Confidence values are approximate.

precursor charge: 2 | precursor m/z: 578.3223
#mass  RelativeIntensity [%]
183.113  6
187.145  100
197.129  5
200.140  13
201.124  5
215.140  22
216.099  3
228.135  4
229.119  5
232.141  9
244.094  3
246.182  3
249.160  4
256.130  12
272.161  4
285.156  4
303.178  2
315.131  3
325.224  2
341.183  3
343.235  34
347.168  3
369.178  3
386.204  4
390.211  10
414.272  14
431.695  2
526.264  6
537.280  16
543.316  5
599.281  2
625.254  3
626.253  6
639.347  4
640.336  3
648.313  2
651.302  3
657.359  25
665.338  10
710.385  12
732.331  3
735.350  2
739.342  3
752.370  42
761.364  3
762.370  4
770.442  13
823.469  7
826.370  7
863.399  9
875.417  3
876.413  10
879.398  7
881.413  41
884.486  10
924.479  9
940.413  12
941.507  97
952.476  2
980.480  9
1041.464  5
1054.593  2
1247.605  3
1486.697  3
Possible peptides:
1. TLGNINEAPVK, probability 99%
Mods: none
Elemental formula: C50H86N14O17
Calculated mass: 1154.6295 Da
Precursor mass error: +0.4 ppm
Bonds covered: 9 of 10
Source protein: Intermembrane lipid transfer protein VPS13 (VPS13, Q07878)
Species: Saccharomyces cerevisiae
Peptide ends: one end was not made by the enzyme
What each peak is:
187.15: a2
197.13: b2-H2O
200.14: internal NI-CO
215.14: b2
216.10: internal NE-CO
228.14: internal NI
244.09: internal NE
246.18: y2
272.16: b3
285.16: internal LGN
315.13: internal NEA
325.22: y3-H2O
343.24: y3
369.18: b4-NH3
386.20: b4
414.27: y4
543.32: y5
639.35: y6-H2O
640.34: y6-NH3
657.36: y6
770.44: y7
884.49: y8
924.48: y9-NH3
941.51: y9
1054.59: y10

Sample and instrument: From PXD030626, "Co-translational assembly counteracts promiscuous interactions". Sample species: Saccharomyces cerevisiae. Conditions of this sample: material: affinity pull-down eluate. The protease here was trypsin. Instrument: Orbitrap Fusion Lumos. These are deconvoluted peaks, so an ion of higher charge, the precursor included, can appear at its 1+ m/z.